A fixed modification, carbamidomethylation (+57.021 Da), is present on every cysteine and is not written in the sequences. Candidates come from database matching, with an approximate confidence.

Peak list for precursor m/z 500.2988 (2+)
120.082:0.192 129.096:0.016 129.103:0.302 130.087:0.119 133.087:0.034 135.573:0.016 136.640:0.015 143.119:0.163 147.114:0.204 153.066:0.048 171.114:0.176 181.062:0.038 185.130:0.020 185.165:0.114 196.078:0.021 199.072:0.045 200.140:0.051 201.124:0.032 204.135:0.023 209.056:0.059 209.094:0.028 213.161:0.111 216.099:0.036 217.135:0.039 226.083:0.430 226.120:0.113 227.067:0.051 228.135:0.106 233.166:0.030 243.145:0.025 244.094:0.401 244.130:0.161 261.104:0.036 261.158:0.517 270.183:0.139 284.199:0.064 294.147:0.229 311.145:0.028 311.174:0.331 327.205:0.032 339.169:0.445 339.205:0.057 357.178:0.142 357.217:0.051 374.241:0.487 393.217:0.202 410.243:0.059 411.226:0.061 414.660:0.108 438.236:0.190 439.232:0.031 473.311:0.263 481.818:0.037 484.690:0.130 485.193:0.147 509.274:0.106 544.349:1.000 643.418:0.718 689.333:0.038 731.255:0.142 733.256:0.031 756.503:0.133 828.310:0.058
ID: ENIVAVLNK - high
Molecular formula: C44H78N12O14; Mass error: +7.0 ppm; From protein: TNF receptor-associated factor 1 (TRAF1, Q13077); Position in protein: 198-206; Taxon: Homo sapiens
Fragment ions: 147.114 y1; 261.158 y2; 374.241 y3; 473.311 y4; 544.349 y5; 643.418 y6; 756.503 y7; 244.094 b2; 357.178 b3; 129.103 y1-H2O; 130.087 y1-NH3; 243.145 y2-H2O; 244.130 y2-NH3; 357.217 y3-NH3; 226.083 b2-H2O; 227.067 b2-NH3; 339.169 b3-H2O; 438.236 b4-H2O; 509.274 b5-H2O; 216.099 a2; 143.119 internal-VA-CO; 171.114 internal-VA; 185.165 internal-IV-CO; 200.140 internal-NI-CO; 213.161 internal-IV; 228.135 internal-NI; 270.183 internal-VAV; 284.199 internal-IVA; 327.205 internal-NIV

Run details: Species of origin: Homo sapiens. Ion dissociation was performed by HCD.